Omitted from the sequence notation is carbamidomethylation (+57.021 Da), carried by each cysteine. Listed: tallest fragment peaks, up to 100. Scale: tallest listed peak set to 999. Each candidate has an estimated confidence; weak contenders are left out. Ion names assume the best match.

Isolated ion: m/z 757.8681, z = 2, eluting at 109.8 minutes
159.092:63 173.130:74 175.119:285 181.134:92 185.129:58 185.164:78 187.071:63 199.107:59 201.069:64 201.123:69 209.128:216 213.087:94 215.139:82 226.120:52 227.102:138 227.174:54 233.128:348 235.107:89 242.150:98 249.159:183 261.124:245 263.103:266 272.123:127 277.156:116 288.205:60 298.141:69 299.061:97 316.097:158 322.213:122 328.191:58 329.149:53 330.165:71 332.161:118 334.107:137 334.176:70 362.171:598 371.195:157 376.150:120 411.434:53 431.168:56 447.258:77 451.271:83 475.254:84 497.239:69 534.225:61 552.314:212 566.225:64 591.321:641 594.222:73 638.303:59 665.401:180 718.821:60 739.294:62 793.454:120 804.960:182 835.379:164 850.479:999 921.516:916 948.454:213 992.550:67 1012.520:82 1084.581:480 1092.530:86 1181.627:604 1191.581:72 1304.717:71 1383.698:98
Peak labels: {"850.479": "y7", "921.516": "y8", "591.321": "y10^2", "1181.627": "y10", "1084.581": "y9", "233.128": "int(PY-CO)", "175.119": "y1", "261.124": "int(PY)", "552.314": "y4", "249.159": "int(YI-CO)", "665.401": "y5", "316.097": "b3-H2O", "334.107": "b3", "793.454": "y6", "376.150": "int(DPY)", "332.161": "int(PYA)", "277.156": "int(YI)", "1383.698": "y12", "242.150": "int(QL)", "213.087": "int(DP)", "235.107": "int(YA)", "451.271": "y3", "215.139": "int(LT)", "594.222": "b5", "566.225": "a5", "201.069": "b2-H2O", "288.205": "y2"}
What it could be:
1) MSDPYAGQLTYIR (near certain, 99%)
Modified residues: none; Chemical formula: C67H103N17O21S; Intensity explained: 61%; Cleavages seen: 11 of 12; Protein match: Elongation factor G (fusA, O66428); Taxon: Aquifex aeolicus; Observed mass: 1513.722 Da

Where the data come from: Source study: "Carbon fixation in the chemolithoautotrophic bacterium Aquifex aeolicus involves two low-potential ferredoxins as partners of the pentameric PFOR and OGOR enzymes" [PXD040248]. Sample origin: Aquifex aeolicus. The sample: strain: VF5; material: cells; medium: SME mineral medium with thiosulfate under H2/CO2; time: late exponential phase; extract: total protein extract (5% SDS), S-Trap digestion. Digest: trypsin. Instrument: Q Exactive, HCD.